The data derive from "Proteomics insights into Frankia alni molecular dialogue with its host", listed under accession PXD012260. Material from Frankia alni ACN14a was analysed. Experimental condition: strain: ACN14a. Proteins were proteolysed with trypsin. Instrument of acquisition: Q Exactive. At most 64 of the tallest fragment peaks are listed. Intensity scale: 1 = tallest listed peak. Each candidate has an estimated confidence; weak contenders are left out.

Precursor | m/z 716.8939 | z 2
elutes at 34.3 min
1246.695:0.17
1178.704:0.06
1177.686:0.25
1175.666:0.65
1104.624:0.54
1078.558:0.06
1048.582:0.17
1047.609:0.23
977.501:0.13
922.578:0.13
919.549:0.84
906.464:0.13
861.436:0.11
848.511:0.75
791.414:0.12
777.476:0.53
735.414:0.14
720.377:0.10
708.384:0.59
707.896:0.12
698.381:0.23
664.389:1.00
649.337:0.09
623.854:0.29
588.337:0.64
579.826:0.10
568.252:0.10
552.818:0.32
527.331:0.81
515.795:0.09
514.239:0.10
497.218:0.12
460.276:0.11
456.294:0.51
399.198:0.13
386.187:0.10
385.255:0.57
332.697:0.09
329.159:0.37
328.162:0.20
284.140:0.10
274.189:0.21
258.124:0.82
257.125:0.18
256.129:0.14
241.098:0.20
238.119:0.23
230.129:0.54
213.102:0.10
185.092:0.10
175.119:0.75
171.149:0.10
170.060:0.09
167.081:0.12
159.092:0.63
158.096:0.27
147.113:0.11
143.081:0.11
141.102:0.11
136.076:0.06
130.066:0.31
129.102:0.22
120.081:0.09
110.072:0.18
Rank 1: WAAGQAALHAAPLR
P(correct): 0.99
Mods: none
Chemical formula: C65H101N21O16
Calculated mass: 1431.7735 Da
Mass error: -0.2 ppm
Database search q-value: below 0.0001
Protein match: Stress-inducible protein putative adenine nucleotide-binding domain (FRAAL4747, Q0RGJ9)
Organism: Frankia alni
Observed mass: 1431.773 Da
Residues the ladder does not order: P12-L13
Labelled peaks:
imm H 110.072
int AA 143.081
imm W 159.092
y1 175.119
a2 230.129
int AGQ 257.125
b2 258.124
int AAGQ 328.162
b3 329.159
y3 385.255
b4 386.187
y4 456.294
y9(2+) 460.276
b5-NH3 497.218
b5 514.239
y10-NH3(2+) 515.795
y5 527.331
y11(2+) 552.818
b6-NH3 568.252
y12-NH3(2+) 579.826
y12(2+) 588.337
y13(2+) 623.854
y6 664.389
parent-H2O(2+) 707.896
parent-NH3(2+) 708.384
y7 777.476
y8 848.511
b9 906.464
y9 919.549
b10 977.501
y10 1047.609
y11 1104.624
y12 1175.666
y13 1246.695